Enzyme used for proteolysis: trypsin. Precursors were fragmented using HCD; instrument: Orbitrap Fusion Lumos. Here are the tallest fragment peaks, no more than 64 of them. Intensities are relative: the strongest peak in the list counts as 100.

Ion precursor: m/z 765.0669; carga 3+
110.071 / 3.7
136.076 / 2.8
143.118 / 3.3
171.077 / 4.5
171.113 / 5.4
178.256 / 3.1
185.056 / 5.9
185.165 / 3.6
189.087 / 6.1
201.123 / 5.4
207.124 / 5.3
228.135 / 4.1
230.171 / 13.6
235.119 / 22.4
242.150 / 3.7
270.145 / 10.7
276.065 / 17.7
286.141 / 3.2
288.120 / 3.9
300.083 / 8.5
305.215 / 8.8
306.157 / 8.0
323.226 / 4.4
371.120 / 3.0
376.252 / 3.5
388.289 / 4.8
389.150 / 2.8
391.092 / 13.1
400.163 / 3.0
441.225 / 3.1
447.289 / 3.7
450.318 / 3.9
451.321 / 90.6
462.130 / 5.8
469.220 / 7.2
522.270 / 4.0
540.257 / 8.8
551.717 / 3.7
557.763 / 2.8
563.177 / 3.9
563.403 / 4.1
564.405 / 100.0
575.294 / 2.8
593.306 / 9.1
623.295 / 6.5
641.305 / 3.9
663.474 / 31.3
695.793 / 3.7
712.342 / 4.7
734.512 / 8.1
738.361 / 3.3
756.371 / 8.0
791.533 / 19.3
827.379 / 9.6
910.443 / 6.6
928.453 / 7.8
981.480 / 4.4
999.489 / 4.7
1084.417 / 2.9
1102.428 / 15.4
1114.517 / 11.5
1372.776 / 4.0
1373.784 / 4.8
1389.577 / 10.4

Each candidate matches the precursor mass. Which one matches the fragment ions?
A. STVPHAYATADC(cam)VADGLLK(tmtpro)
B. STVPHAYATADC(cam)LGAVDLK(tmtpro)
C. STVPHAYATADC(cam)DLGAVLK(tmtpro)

Which one? C, STVPHAYATADC(cam)DLGAVLK(tmtpro). Ion matches (b and y): 11 for A, 10 for B and 14 for C.

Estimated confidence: near certain, 99%
Interpreted peaks: 451.321 (y1), 564.405 (y2), 663.474 (y3), 734.512 (y4), 791.533 (y5), 189.087 (b2), 522.270 (b5), 593.306 (b6), 756.371 (b7), 928.453 (b9), 999.489 (b10), 1114.517 (b11), 557.763 (b11++), 1389.577 (b13), 171.077 (b2-H2O), 270.145 (b3-H2O), 575.294 (b6-H2O), 738.361 (b7-H2O), 910.443 (b9-H2O), 981.480 (b10-H2O), 143.118 (internal LG-CO), 171.113 (internal LG), 201.123 (internal TV), 207.124 (internal PH-CO), 228.135 (internal GAV), 235.119 (internal PH), 242.150 (internal LGA), 276.065 (internal DC(cam)), 286.141 (internal DLG), 288.120 (internal TAD), 306.157 (internal PHA), 389.150 (internal C(cam)DL), 391.092 (internal DC(cam)D), 462.130 (internal ADC(cam)D), 469.220 (internal PHAY), 540.257 (internal PHAYA), 641.305 (internal PHAYAT), 110.071 (imm(H)), 136.076 (imm(Y)), 305.215 (cleaved tag)